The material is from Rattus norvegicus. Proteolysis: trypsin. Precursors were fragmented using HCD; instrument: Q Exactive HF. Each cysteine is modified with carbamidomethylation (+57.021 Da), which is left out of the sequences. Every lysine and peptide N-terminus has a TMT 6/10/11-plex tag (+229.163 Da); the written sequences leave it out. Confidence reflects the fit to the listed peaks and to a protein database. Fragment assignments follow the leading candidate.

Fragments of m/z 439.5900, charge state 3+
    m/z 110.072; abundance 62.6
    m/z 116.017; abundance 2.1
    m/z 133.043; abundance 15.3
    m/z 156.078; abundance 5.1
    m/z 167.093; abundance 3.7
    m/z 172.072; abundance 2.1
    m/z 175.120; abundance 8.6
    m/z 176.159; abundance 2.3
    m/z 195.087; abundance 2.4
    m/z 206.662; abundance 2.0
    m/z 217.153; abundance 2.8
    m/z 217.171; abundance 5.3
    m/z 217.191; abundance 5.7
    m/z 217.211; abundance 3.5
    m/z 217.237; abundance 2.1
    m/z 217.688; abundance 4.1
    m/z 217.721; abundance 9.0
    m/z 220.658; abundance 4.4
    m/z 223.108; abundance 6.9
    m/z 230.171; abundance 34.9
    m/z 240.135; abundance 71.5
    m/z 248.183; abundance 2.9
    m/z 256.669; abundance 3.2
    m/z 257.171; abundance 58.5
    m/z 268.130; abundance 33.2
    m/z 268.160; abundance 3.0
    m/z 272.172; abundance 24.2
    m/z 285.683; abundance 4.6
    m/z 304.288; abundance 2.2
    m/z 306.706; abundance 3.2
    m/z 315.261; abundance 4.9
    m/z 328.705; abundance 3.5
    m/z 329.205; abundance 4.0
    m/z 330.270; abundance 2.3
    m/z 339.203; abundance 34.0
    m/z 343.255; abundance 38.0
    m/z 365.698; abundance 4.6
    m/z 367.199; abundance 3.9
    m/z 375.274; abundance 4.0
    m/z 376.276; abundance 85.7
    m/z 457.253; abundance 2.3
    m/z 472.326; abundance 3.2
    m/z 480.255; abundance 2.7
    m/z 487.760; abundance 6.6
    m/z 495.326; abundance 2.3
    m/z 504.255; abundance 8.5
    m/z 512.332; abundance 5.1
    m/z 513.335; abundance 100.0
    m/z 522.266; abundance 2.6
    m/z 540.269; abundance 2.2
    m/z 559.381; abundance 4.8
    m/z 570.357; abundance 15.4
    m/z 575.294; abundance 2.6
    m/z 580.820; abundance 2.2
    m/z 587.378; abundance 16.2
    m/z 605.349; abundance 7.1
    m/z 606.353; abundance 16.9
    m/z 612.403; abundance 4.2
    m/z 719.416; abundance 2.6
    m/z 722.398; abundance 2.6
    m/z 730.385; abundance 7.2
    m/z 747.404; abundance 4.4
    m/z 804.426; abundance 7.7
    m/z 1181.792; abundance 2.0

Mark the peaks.
y1 +K 376.276; y2 +H 513.335; y2++ 257.171; y3 +G 570.357; y3++ 285.683; y4 +C 730.385; y4++ 365.698; y6++ +PF 487.760; b1 +L 343.255; b3 +PF 587.378; b4 +C 747.404; b5 +G 804.426; y2-H2O 495.326; a1 315.261; a3 559.381; a4 719.416; int. GH-CO 167.093; int. GH 195.087; Imm-H 110.072; Imm-C(cam) 133.043; intact tag 230.171

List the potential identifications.
LPFCGHK
Confidence in the match: near certain, 99%
Next best: nothing close

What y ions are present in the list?
y1, y2, y3, y4 and y6.